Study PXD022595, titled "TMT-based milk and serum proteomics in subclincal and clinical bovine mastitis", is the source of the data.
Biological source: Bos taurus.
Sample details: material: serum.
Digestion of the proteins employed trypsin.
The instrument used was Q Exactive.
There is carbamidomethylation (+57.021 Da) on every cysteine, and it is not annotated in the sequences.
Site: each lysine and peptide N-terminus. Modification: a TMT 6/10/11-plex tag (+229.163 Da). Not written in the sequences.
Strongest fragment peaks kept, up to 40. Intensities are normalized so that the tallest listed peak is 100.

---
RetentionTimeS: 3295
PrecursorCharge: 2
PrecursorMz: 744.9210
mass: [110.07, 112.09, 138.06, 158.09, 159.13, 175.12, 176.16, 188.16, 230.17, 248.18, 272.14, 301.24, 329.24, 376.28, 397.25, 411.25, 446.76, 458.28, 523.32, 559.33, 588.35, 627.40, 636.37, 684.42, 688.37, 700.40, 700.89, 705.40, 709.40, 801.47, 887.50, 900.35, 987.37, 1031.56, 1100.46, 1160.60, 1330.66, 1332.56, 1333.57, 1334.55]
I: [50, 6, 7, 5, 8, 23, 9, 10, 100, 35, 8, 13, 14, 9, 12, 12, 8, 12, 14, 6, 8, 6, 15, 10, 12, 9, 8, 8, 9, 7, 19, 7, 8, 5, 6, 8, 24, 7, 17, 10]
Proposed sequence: VETEKPEQA - confident, 99%
Mods: only the fixed ones | Error: +2.5 ppm | Explained intensity: 39% | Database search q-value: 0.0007 | From protein: Protein HP-20 homolog (Q2KIT0) | Taxon: Bos taurus | Specificity: one end was not made by the enzyme | Residues whose order the peaks leave open: P6-E7
Fragment annotation: tag ion = 230.17 | b7^2 = 636.37 | b1 = 329.24 | b5^2 = 523.32 | a1 = 301.24 | b2 = 458.28 | b4 = 688.37 | b8^2 = 700.40 | y8 = 1160.60 | y5 = 801.47 | b3 = 559.33 | y7 = 1031.56